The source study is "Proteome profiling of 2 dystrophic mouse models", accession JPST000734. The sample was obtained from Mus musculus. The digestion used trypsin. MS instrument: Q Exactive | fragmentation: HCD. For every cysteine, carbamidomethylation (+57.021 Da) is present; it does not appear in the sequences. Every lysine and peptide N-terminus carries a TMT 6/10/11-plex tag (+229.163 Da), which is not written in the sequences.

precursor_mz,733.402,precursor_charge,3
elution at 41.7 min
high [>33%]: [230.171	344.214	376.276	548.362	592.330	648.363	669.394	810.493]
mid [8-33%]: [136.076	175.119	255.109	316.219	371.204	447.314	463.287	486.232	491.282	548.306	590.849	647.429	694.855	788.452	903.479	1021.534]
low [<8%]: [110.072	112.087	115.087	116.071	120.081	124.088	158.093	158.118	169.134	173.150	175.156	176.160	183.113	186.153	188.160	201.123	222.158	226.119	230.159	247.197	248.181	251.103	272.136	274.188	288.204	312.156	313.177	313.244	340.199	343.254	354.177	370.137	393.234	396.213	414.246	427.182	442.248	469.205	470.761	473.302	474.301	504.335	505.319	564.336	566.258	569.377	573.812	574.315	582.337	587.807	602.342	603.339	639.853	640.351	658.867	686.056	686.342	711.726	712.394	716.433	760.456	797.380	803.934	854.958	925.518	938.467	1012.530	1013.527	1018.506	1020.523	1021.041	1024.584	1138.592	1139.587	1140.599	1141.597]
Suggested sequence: NFTPVDDRVDYVTAK
Match probability: 0.99
PTMs: only the fixed ones
Formula: C93[13C]8H158N22[15N]2O30
Calculated monoisotopic mass: 2197.1785 Da
Bond coverage: 13 of 14
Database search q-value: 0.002
From protein: Nebulin (Neb, A0A571BF58)
Neutral mass: 2197.184 Da
Residues whose order the peaks leave open: P4-V5
Peak assignments: 112.087 [imm R-NH3], 120.081 [imm F], 136.076 [imm Y], 183.113 [internal VT-H2O], 201.123 [internal VT], 230.171 [whole tag], 272.136 [internal DR], 312.156 [internal PVD], 316.219 [a1], 344.214 [b1], 371.204 [internal DRV], 376.276 [y1], 427.182 [internal PVDD], 447.314 [y2], 463.287 [a2], 486.232 [internal VDDR], 491.282 [b2], 548.362 [y3], 564.336 [a3], 574.315 [b3-H2O], 582.337 [y8-NH3(2+)], 587.807 [b8(2+)], 590.849 [y8(2+)], 592.330 [b3], 639.853 [y9-NH3(2+)], 647.429 [y4], 648.363 [y9(2+)], 686.342 [b10-NH3(2+)], 694.855 [b10(2+)], 760.456 [a5], 788.452 [b5], 803.934 [y12(2+)], 810.493 [y5], 903.479 [b6], 925.518 [y6], 1018.506 [b7], 1024.584 [y7]